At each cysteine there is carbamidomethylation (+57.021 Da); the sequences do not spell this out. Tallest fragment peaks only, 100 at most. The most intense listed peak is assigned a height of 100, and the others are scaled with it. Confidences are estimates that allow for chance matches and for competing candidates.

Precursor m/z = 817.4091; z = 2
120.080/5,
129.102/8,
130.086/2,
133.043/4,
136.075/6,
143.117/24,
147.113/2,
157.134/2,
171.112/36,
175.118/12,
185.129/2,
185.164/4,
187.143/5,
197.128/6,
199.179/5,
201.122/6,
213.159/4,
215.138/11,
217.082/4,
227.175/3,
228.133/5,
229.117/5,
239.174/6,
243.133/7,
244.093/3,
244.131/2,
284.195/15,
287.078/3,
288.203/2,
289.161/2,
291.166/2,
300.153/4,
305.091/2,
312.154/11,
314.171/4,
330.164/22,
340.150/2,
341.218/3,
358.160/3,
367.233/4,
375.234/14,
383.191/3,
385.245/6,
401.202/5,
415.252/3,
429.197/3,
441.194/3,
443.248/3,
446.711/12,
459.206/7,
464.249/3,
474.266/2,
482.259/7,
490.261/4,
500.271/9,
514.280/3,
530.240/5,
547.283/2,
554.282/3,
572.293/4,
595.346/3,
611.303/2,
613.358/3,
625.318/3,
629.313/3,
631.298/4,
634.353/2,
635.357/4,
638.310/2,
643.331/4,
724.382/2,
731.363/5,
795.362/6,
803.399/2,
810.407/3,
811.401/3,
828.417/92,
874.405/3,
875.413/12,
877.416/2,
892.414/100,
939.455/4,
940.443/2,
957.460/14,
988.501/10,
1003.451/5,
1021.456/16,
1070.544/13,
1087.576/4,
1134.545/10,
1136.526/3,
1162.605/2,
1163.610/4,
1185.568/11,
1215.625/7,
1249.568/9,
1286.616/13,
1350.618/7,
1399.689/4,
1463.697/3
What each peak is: y1 +R = 175.118, y2 +I = 288.203, y3 +S = 375.234, y4 +D = 490.261, y7 +GTM[Oxidation] = 795.362, y8 +P = 892.414, y8++ = 446.711, y9 +E = 1021.456, y10 +L = 1134.545, y11 +D = 1249.568, y12 +T = 1350.618, y13 +L = 1463.697, b2 +AV = 171.112, b3 +L = 284.195, b4 +T = 385.245, b5 +D = 500.271, b6 +L = 613.358, y7-CH4SO = 731.363, y8-CH4SO = 828.417, y8-H2O = 874.405, y9-CH4SO = 957.460, y9-H2O = 1003.451, y10-CH4SO = 1070.544, y11-CH4SO = 1185.568, y12-CH4SO = 1286.616, b4-H2O = 367.233, b5-H2O = 482.259, b6-H2O = 595.346, b7-H2O = 724.382, a2 = 143.117, VL-CO internal = 185.164, LT-CO internal = 187.143, LT-H2O internal = 197.128, SI internal = 201.122, VL internal = 213.159, LT internal = 215.138, TD internal = 217.082, DL internal = 229.117, LE internal = 243.133, LTD-H2O internal = 312.154, LTD internal = 330.164, DLE-H2O internal = 340.150, DLE internal = 358.160, LTDL internal = 443.248, TDLE internal = 459.206
Assignment: AVLTDLEPGTM[Oxidation]DSIR
Confidence: confident
Monoisotopic mass: 1632.8029 Da; Precursor error: +0.5 ppm; Intensity explained: 74%; Cleavages seen: 11 of 14

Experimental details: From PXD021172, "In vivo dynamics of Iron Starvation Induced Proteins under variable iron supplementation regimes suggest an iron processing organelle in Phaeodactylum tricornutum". The biological material was derived from Phaeodactylum tricornutum. The sample: material: cells. The digesting enzyme was trypsin. These spectra were measured on Q Exactive Plus.